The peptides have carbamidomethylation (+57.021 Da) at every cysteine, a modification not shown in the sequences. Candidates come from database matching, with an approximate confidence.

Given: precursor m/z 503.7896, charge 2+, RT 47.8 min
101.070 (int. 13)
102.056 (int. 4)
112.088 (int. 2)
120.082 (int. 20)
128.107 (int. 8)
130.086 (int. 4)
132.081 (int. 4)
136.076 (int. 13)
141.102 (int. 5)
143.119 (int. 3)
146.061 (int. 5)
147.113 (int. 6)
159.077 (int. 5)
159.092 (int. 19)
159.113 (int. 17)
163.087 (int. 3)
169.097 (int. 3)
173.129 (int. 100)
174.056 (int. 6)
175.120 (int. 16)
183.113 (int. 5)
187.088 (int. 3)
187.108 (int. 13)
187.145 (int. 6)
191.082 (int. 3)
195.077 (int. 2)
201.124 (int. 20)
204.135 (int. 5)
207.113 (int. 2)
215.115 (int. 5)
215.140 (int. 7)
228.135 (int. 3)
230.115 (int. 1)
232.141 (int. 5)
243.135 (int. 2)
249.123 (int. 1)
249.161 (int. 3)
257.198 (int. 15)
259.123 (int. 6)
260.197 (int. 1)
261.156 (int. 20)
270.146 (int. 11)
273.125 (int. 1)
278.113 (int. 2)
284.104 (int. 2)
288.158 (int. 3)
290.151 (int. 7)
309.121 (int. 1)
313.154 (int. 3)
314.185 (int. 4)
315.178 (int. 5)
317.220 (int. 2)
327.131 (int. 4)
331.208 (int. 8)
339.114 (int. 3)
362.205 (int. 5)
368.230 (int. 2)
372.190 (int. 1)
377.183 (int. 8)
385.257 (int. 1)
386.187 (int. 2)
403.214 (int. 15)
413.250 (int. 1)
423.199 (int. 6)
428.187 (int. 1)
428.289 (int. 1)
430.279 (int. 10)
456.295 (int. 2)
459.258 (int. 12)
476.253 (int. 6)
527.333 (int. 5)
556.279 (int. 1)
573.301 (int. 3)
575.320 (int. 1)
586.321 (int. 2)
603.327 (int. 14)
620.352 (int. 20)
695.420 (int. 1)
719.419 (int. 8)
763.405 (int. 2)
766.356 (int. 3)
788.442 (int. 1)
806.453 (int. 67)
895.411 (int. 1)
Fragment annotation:
m/z 175.12: y1 +R
m/z 232.14: y2 +G
m/z 331.21: y3 +V
m/z 430.28: y4 +V
m/z 620.35: y5 +W[Trp->Kynurenin]
m/z 719.42: y6 +V
m/z 806.45: y7 +S
m/z 201.12: b2 +TV
m/z 288.16: b3 +S
m/z 215.12: y2-NH3
m/z 314.19: y3-NH3
m/z 413.25: y4-NH3
m/z 603.33: y5-NH3
m/z 788.44: y7-H2O
m/z 183.11: b2-H2O
m/z 270.15: b3-H2O
m/z 173.13: a2
m/z 159.11: int VS-CO
m/z 169.10: int VS-H2O
m/z 187.11: int VS
m/z 290.15: int VW[Trp->Kynurenin]
m/z 377.18: int SVW[Trp->Kynurenin]
m/z 476.25: int VSVW[Trp->Kynurenin]
m/z 112.09: Imm-R-NH3
m/z 159.09: Imm-W
Ranking:
#1 TVSVW[Trp->Kynurenin]VVGR: fairly confident
Explained intensity: 58%
Bonds covered: 7 of 8
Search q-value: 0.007
Neutral mass: 1005.565 Da
Residues the ladder does not order: T1-V2

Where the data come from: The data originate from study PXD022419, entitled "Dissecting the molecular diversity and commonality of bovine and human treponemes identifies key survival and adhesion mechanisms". Sample details: organism: Treponema sp. T19; material: cell pellet. Digest: trypsin. Mass spectrometer: Q Exactive.